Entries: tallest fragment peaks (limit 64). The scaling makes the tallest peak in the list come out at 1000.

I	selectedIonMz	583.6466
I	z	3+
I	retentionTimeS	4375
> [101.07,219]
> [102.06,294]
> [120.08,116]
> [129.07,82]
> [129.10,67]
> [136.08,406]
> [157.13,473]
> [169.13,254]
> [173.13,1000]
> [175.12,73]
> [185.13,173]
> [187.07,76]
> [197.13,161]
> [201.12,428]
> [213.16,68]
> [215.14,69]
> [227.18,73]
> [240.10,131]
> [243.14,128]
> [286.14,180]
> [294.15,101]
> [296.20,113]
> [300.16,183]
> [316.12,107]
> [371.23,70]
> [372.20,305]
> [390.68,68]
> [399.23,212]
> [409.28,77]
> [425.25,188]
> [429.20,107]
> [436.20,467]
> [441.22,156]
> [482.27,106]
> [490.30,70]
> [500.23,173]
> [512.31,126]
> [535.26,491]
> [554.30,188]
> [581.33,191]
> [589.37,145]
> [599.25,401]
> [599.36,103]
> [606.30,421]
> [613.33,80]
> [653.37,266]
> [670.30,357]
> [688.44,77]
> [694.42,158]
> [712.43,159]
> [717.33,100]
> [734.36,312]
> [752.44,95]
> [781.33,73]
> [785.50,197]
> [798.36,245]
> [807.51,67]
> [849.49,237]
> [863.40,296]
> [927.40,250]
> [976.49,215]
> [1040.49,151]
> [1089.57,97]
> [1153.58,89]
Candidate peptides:
1. AIEDAIESAPVVLFM[Oxidation]K (99%)
Modifications: oxidation on M15
Bonds covered: 9 of 15
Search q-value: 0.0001
Measured neutral mass: 1747.918 Da
Fragment ions: a(2) (157.13); immonium E (102.06); y(5) (653.37); y(7) (849.49); y(7)-CH4SO (785.50); y(4) (554.30); y(7)++ (425.25); b(2) (185.13); b(5) (500.23); y(3) (441.22); y(5)-CH4SO (589.37); immonium F (120.08); b(4) (429.20); y(2) (294.15); y(6) (752.44); y(6)-CH4SO (688.44); y(4)-CH4SO (490.30); y(1)-H2O (129.10)

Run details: The sample material stems from Saccharomyces cerevisiae. Proteolysis: trypsin. Fragmentation type: HCD.